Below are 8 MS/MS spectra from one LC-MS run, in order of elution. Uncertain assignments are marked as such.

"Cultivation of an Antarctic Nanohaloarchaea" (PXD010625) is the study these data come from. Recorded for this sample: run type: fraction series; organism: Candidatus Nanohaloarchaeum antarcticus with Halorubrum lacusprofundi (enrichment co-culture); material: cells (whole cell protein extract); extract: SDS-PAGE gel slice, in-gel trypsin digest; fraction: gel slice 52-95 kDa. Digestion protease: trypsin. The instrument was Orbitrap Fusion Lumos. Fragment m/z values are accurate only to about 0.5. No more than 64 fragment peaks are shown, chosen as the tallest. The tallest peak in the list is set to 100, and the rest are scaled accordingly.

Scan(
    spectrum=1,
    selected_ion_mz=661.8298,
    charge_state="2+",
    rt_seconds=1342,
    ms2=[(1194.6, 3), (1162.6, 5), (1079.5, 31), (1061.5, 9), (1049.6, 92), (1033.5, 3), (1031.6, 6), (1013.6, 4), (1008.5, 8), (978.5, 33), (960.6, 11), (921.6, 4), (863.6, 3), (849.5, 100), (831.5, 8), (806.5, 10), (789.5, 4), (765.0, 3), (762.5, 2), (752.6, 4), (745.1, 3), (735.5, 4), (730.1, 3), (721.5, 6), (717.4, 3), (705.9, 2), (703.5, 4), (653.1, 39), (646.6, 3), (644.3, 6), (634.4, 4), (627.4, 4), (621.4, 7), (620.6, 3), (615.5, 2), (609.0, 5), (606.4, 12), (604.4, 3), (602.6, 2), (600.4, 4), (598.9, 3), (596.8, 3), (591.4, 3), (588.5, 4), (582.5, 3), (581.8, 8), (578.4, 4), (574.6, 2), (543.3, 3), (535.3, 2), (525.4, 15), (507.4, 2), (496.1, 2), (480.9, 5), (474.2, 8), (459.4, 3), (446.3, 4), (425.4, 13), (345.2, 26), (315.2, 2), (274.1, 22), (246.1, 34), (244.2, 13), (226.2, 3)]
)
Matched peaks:
244.2	y2 +PK
315.2	y3 +A
459.4	y5 +GS
849.5	y8 +PVH[+57.0215]
425.4	y8(2+)
978.5	y9 +E
1049.6	y10 +A
525.4	y10(2+)
1162.6	y11 +L
581.8	y11(2+)
274.1	b2 +C[+57.0215]L
345.2	b3 +A
474.2	b4 +E
921.6	b8
1008.5	b9 +S
1079.5	b10 +A
226.2	y2-18
831.5	y8-18
960.6	y9-18
1031.6	y10-18
1061.5	b10-18
246.1	a2
446.3	a4
543.3	a5
653.1	p-18(2+)
Candidates: {"C[+57.0215]LAEPVH[+57.0215]GSAPK": "likely"}

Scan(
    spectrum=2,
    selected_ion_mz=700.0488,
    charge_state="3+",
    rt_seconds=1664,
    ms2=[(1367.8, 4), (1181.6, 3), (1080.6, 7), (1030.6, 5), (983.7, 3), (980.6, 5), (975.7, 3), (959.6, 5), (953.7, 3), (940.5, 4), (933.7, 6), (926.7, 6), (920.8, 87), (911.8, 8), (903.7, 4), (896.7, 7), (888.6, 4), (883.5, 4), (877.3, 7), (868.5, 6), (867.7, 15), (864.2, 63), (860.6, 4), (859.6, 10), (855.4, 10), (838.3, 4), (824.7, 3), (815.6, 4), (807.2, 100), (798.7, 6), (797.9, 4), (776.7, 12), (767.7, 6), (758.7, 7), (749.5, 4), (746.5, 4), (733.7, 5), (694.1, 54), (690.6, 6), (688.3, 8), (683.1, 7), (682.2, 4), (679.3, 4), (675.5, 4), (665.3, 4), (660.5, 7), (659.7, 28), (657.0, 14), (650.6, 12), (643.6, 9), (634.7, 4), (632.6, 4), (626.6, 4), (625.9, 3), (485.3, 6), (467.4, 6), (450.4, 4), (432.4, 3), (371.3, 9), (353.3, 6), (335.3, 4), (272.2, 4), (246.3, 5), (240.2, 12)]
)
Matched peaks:
246.3	y2 +VK
432.4	y4 +SV
746.5	y7 +NSL
959.6	y9 +VN
1030.6	y10 +A
643.6	y12(2+) +RV
758.7	y14(2+) +DD
807.2	y15(2+) +P
864.2	y16(2+) +N
920.8	y17(2+) +L
657.0	y18(3+) +K
371.3	b3 +EKL
485.3	b4 +N
776.7	b14(2+)
926.7	b17(2+) +LSV
240.2	b2-18
353.3	b3-18
467.4	b4-18
679.3	b6-18
855.4	y16-17(2+) or y16-18(2+)
694.1	p-18(3+)
Candidates: {"EKLNPDDRVAVNNSLSVVK isolated at M+1": "confident"}
PTMs: none | Bonds covered: 12 of 18

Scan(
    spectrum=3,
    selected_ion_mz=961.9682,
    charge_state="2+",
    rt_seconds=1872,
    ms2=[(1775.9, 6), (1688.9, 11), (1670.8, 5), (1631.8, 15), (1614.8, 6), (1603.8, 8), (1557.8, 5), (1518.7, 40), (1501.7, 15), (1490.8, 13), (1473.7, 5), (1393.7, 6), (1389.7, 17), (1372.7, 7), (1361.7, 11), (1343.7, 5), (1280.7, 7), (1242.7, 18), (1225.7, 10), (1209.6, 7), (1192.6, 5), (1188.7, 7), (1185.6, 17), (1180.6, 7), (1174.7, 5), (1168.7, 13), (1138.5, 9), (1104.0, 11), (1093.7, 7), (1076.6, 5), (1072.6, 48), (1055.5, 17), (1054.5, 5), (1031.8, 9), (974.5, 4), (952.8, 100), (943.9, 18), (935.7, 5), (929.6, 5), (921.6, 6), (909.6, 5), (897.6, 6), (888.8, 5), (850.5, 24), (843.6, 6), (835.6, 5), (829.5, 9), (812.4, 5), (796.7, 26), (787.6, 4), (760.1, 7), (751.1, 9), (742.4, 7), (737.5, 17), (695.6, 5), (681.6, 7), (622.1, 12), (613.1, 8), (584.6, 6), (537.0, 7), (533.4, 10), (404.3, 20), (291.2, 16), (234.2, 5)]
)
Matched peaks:
234.2	y2 +SK
291.2	y3 +G
404.3	y4 +L
533.4	y5 +E
737.5	y7 +GF
850.5	y8 +L
1093.7	y10 +QD
1192.6	y11 +V
796.7	y14(2+) +NRE
897.6	y16(2+) +SD
829.5	b7
1072.6	b9 +QD
1185.6	b10 +L
1242.7	b11 +G
622.1	b11(2+)
1389.7	b12 +F
1518.7	b13 +E
1631.8	b14 +L
1688.9	b15 +G
1076.6	y10-17
1174.7	y11-18
787.6	y14-18(2+)
812.4	b7-17
1054.5	b9-18
1055.5	b9-17
1168.7	b10-17
1225.7	b11-17
1372.7	b12-17
1501.7	b13-17
751.1	b13-18(2+)
1614.8	b14-17
1670.8	b15-18
929.6	a8
1361.7	a12
1490.8	a13
1603.8	a14
952.8	p-18(2+)
Candidates: {"QSDNREVQDLGFELGSK isolated at M+1": "confident"}
PTMs: none | Bonds covered: 11 of 16

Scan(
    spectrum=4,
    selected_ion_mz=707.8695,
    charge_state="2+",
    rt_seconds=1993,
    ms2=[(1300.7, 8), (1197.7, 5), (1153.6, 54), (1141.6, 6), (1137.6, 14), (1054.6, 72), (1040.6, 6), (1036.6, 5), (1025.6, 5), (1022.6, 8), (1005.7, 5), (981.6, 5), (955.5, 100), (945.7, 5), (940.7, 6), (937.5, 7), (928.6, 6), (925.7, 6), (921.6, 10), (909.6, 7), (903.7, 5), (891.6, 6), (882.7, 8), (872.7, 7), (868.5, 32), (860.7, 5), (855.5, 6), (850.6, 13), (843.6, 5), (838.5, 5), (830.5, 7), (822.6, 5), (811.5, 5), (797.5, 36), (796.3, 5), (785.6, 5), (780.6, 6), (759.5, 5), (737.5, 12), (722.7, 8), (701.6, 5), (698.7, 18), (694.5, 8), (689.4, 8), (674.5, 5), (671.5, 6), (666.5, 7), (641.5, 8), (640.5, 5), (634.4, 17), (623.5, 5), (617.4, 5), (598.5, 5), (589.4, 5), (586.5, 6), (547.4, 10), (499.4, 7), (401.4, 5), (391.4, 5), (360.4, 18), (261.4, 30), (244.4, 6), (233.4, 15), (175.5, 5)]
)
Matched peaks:
391.4	y3 +TDR
547.4	y5 +GV
634.4	y6 +S
797.5	y7 +Y
868.5	y8 +A
955.5	y9 +S
1054.6	y10 +V
1153.6	y11 +V
1300.7	y12 +F
261.4	b2 +IF
360.4	b3 +V
780.6	b7
937.5	y9-18
1036.6	y10-18
1005.7	b10-18
233.4	a2
698.7	p-18(2+)
Candidates: {"IFVVSAYSGVTDR isolated at M+1": "probable"}
PTMs: none | Bonds covered: 9 of 12

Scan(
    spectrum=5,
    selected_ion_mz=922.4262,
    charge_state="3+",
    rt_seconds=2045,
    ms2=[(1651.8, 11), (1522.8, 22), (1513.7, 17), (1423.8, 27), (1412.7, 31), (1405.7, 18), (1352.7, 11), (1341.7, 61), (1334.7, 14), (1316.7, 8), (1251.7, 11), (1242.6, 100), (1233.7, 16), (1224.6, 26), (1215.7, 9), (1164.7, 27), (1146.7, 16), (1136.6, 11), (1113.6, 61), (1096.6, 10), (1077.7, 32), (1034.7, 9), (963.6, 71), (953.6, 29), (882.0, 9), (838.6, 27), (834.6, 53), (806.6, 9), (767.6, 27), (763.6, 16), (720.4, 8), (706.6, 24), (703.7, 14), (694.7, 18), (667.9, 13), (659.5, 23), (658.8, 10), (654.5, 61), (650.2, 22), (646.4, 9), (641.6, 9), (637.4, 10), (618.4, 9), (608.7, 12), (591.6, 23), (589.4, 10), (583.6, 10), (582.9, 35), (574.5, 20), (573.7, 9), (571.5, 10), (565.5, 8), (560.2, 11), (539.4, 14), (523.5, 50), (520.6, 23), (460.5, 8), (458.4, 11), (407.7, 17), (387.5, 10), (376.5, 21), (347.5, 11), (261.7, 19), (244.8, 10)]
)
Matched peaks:
523.5	y4
654.5	y5 +M
767.6	y6 +L
838.6	y7 +A
953.6	y8 +D
1113.6	y9 +C[+57.0215]
1242.6	y10 +E
1341.7	y11 +V
1412.7	y12 +A
1513.7	y13 +T
520.6	b5
591.6	b6 +A
706.6	b7 +D
763.6	b8 +G
834.6	b9 +A
963.6	b10 +E
1077.7	b11 +N
539.4	b11(2+)
1164.7	b12 +S
582.9	b12(2+)
1251.7	b13 +S
1352.7	b14 +T
1423.8	b15 +A
1522.8	b16 +V
1651.8	b17 +E
1096.6	y9-17
1224.6	y10-18
1146.7	b12-18
703.7	b15-18(2+)
806.6	a9
Candidates: {"GLVHIADGAENSSTAVEC[+57.0215]DALMFDNK isolated at M+1": "confident"}
PTMs: carbamidomethylation on C18 | Bonds covered: 18 of 25

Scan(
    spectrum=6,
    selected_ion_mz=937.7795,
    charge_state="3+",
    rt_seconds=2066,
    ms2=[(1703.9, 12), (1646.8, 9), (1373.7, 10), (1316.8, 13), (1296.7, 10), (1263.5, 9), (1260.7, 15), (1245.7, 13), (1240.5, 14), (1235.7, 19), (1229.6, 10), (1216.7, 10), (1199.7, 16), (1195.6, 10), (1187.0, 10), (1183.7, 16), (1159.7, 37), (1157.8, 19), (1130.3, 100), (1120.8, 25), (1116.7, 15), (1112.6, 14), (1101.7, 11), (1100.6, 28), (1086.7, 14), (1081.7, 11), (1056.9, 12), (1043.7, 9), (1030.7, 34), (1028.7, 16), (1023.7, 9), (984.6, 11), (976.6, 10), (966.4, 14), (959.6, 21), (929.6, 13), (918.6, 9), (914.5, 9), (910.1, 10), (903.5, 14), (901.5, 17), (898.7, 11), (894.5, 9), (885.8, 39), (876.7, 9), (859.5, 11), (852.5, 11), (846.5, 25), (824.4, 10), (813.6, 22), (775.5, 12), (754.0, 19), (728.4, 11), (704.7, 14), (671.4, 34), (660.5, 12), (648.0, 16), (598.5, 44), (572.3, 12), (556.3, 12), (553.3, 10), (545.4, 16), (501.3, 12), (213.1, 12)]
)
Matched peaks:
545.4	y4
660.5	y5 +D
775.5	y6 +D
846.5	y7 +A
959.6	y8 +L
1030.7	y9 +A
1216.7	y10 +E[+57.0215]
1646.8	y14
1703.9	y15 +G
910.1	y16(2+) +D
966.4	y17(2+) +L
1081.7	y19(2+) +TE
1130.3	y20(2+) +P
754.0	y20(3+)
1187.0	y21(2+) +L
1263.5	y23(2+) +GP
885.8	y24(3+) +E
553.3	b6
1199.7	y10-17
852.5	y15(2+) or a9
Candidates: {"VGEGPLPTELDGDADEE[+57.0215]ALADDIREK": "unlikely", "VGEGPLPTELDGD[+57.0215]ADEEALADDIREK": "unlikely", "VGEGPLPTELDGDAD[+57.0215]EEALADDIREK": "unlikely", "VGEGPLPTELDGDADE[+57.0215]EALADDIREK": "unlikely"}
The site of the modification is ambiguous.

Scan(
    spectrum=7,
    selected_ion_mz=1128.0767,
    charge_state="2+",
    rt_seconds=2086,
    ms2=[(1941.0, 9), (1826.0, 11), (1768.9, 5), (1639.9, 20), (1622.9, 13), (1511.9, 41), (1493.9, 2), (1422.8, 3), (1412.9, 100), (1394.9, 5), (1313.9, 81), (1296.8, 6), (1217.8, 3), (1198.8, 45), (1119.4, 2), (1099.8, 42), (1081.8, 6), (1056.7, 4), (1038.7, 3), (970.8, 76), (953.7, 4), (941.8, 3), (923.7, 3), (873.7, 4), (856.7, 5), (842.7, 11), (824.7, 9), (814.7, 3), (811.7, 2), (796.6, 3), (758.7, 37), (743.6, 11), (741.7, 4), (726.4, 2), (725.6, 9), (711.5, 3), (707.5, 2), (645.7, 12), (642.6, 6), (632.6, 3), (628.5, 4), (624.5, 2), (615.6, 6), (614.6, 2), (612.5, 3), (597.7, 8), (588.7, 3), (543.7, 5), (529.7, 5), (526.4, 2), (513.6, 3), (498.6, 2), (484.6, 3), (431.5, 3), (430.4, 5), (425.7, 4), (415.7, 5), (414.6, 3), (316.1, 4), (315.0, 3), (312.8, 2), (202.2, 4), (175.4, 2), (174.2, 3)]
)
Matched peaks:
588.7	y4
645.7	y5 +G
758.7	y6 +I
873.7	y7 +D
970.8	y8 +P
1099.8	y9 +E
1198.8	y10 +V
1313.9	y11 +D
1412.9	y12 +V
1511.9	y13 +V
1639.9	y14 +Q
1768.9	y15 +E
1826.0	y16 +G
1941.0	y17 +D
615.6	b6
743.6	b7 +Q
842.7	b8 +V
941.8	b9 +V
1056.7	b10 +D
628.5	y5-17
741.7	y6-17
856.7	y7-17
953.7	y8-17
1081.8	y9-18
1296.8	y11-17
1394.9	y12-18
1493.9	y13-18
1622.9	y14-17
597.7	b6-18
725.6	b7-18
824.7	b8-18
923.7	b9-18
1038.7	b10-18
814.7	a8
Candidates: {"TVLDGEQVVDVEPDIGYLHR isolated at M+1": "confident"}
PTMs: none | Bonds covered: 14 of 19

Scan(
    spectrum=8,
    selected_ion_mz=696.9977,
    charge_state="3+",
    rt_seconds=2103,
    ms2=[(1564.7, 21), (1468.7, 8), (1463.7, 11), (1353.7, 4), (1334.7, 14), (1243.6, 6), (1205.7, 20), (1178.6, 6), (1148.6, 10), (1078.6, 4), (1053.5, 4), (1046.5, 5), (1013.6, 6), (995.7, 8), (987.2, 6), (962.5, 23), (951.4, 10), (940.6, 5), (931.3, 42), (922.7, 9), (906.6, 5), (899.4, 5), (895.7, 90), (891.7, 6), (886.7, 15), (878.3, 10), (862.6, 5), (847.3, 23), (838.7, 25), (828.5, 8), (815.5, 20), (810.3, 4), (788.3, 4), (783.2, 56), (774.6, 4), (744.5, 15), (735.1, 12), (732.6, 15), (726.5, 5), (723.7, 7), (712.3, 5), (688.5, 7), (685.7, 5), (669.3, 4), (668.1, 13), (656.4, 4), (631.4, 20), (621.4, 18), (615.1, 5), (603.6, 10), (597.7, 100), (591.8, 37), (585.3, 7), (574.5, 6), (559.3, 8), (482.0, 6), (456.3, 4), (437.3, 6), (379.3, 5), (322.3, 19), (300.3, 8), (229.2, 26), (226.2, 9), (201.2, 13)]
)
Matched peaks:
322.3	y2 +FR
437.3	y3 +D
631.4	y4 +H[+57.0215]
744.5	y5 +L
815.5	y6 +A
962.5	y7 +F
482.0	y7(2+)
1148.6	y8 +W
1205.7	y9 +G
603.6	y9(2+)
1334.7	y10 +E
668.1	y10(2+)
1463.7	y11 +E
732.6	y11(2+)
1564.7	y12 +T
783.2	y12(2+)
847.3	y13(2+) +Q
895.7	y14(2+) +P
597.7	y14(3+)
931.3	y15(2+) +A
995.7	y16(2+) +E
229.2	b2 +VE
300.3	b3 +A
726.5	y5-18
886.7	y14-18(2+)
379.3	b4-18
201.2	a2
Candidates: {"VEAPQTEEGWFALH[+57.0215]DFR": "likely", "VEAPQTEEGWFALHD[+57.0215]FR": "unlikely"}
The site of the modification is ambiguous.